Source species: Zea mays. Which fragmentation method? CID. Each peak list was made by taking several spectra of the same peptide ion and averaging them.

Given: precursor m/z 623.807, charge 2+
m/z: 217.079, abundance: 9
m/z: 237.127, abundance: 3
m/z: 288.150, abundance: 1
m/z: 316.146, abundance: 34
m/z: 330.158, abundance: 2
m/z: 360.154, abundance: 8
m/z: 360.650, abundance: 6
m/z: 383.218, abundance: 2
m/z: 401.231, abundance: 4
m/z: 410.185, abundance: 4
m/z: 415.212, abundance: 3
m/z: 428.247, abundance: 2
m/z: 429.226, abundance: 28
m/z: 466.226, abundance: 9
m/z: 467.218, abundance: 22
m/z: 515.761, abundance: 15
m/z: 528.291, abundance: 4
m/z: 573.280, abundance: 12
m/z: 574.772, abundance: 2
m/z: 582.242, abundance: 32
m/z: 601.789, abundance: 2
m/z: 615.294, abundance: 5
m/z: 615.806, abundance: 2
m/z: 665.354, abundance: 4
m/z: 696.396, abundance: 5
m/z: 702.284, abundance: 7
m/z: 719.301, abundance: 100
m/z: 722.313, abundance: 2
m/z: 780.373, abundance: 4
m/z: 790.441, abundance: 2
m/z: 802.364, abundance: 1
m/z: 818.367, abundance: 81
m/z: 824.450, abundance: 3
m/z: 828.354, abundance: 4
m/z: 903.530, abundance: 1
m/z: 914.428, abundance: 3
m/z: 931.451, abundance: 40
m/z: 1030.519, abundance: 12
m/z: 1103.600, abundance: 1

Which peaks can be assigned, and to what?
{"y3 +YER": 467.22, "y4 +D": 582.24, "y5 +H": 719.30, "y5^2": 360.15, "y6 +V": 818.37, "y7 +L": 931.45, "y7^2": 466.23, "y8 +V": 1030.52, "y8^2": 515.76, "y9^2 +D": 573.28, "b2 +TD": 217.08, "b3 +V": 316.15, "b4 +L": 429.23, "b5 +V": 528.29, "b6 +H": 665.35, "b7 +D": 780.37, "y7-17": 914.43, "a3": 288.15, "a4": 401.23, "int(VH)": 237.13, "y5^2 iso1": 360.65}

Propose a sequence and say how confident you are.
#1 TDVLVHDYER - 99%

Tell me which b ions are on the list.
b2, b3, b4, b5, b6 and b7.

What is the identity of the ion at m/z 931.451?
Identity of m/z 931.451: y7 - the last 7 residues (LVHDYER), charge 1+.

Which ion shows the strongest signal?
The m/z 719.301 peak is y5, meaning the last 5 residues (HDYER), charge 1+.